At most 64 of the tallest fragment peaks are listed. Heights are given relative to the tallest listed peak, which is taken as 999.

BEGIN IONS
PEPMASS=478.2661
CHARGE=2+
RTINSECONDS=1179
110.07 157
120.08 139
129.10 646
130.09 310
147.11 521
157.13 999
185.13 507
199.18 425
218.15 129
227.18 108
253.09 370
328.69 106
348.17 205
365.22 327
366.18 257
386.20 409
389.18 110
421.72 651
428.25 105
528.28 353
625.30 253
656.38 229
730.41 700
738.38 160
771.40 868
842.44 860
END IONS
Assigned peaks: 147.11 y1; 218.15 y2; 365.22 y3; 528.28 y4; 656.38 y5; 328.69 y5 2+; 771.40 y6; 386.20 y6 2+; 842.44 y7; 421.72 y7 2+; 185.13 b2; 428.25 b4; 738.38 b6; 129.10 y1-H2O; 130.09 y1-NH3; 157.13 a2; 120.08 F immonium
Top candidate: LADKYFAK
Conf.: 0.99
Mods: none | Elemental formula: C46H70N10O12 | Precursor error: +0.2 ppm | Bonds covered: 7 of 7 | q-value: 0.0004 | Precursor neutral mass: 954.518 Da | Peptide ends: one end was not made by the enzyme | Stretches of unproven order: none

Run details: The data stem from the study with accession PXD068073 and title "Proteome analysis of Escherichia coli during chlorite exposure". Organism of origin: Escherichia coli. Digestion: trypsin. What were the spectra measured on? Orbitrap Astral.